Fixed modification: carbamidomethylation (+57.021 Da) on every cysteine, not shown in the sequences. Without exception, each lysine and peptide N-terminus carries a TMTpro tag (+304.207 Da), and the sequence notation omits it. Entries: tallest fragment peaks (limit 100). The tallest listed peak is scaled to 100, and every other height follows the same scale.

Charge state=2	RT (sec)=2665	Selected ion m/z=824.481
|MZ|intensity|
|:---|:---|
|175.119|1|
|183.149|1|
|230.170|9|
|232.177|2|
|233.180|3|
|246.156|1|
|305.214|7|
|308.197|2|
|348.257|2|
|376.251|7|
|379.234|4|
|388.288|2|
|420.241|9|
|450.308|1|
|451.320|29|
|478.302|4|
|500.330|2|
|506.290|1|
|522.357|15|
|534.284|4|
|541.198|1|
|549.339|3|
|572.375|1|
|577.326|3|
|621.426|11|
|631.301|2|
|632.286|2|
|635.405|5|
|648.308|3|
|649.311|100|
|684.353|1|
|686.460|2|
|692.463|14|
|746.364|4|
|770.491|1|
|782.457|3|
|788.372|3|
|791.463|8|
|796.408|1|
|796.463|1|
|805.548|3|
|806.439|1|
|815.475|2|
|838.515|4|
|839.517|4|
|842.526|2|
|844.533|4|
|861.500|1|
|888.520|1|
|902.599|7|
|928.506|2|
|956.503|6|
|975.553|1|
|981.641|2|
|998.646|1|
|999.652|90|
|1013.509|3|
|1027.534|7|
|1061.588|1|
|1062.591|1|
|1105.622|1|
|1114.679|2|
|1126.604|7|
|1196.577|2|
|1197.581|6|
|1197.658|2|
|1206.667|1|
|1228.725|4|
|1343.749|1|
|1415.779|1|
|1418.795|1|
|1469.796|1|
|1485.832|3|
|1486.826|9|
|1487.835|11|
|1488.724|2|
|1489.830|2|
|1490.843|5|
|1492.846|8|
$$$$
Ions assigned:
305.214 intact tag
308.197 int PPI
379.234 int PPIA
420.241 b1
451.320 y1
478.302 int PPIAV
500.330 y7^2
506.290 a2
522.357 y2
534.284 b2
549.339 int PPIAVA
621.426 y3
631.301 b3-H2O
632.286 b3-NH3
649.311 b3
692.463 y4
746.364 b4
805.548 y5
815.475 p-H2O^2
902.599 y6
928.506 a6
956.503 b6
999.652 y7
1027.534 b7
1114.679 y8
1126.604 b8
1228.725 y9
Top candidate: DNDPPIAVAK (confidence 0.99)
Mods: only the fixed ones
Formula: C61[13C]14H124N14[15N]4O22
Monoisotopic mass: 1646.9489 Da
Intensity explained: 69%
Bond coverage: 9 of 9
Source protein: Protein disulfide-isomerase A4 (Pdia4, P08003)
Organism: Mus musculus
Measured neutral mass: 1646.947 Da

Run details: Organism of origin: Mus musculus. Recorded for this sample: extract: streptavidin-enriched biotinylated proteins; fraction: fraction 4. Enzyme used for proteolysis: trypsin. The spectra were recorded with HCD fragmentation.